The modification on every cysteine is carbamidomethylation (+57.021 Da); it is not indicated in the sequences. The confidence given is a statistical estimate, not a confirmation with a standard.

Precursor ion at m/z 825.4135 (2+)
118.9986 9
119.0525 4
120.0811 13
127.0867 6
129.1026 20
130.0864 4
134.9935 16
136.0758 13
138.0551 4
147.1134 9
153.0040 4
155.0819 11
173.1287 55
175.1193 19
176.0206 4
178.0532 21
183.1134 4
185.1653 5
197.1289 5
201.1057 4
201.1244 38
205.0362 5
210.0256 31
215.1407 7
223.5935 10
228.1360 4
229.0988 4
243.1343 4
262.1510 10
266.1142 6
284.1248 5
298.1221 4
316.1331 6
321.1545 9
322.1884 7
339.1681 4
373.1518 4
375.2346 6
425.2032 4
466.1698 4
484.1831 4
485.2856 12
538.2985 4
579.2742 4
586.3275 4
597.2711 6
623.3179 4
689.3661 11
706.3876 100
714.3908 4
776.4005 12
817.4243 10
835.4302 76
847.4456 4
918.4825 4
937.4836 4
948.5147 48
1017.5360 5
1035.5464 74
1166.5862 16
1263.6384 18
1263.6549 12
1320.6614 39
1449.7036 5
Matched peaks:
175.1193	y1+
262.1510	y2+
375.2346	y3+
538.2985	y4+
706.3876	y6+
835.4302	y7+
948.5147	y8+
1035.5464	y9+
1166.5862	y10+
1263.6384	y11+
1320.6614	y12+
1449.7036	y13+
201.1244	b2+
689.3661	y6-NH3+
817.4243	y7-H2O+
1017.5360	y9-H2O+
623.3179	y11-H2O++
183.1134	b2-H2O+
597.2711	b6-H2O+
173.1287	a2+
127.0867	GP-CO internal
155.0819	GP internal
201.1057	PM-CO internal
215.1407	LE-CO internal
229.0988	PM internal
243.1343	LE internal
266.1142	EGP-H2O internal
284.1248	EGP internal
298.1221	PMS-H2O internal
316.1331	PMS internal
373.1518	GPMS internal
136.0758	immonium Y
Candidates:
1. SLEGPMSIEPAYISR - 99%
Mods: none; Chemical formula: C72H116N18O24S; Precursor mass error: -0.4 ppm; Backbone bonds with an ion: 12 of 14; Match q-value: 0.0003; Source protein: Nucleoporin NUP170 (NUP170, P38181); Taxon: Saccharomyces cerevisiae; Residues whose order the peaks leave open: S1-L2, P10-A11

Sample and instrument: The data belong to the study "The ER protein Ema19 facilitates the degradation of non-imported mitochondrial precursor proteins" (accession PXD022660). The study covers Chlamydomonas reinhardtii and Saccharomyces cerevisiae. Conditions of this sample: material: cell lysate; medium: full medium with 2% glucose; extract: GFP-Trap co-immunoprecipitation, on-bead tryptic digest. enzyme=trypsin. MS/MS acquired on Q Exactive HF. These are deconvoluted peaks, so an ion of higher charge, the precursor included, can appear at its 1+ m/z.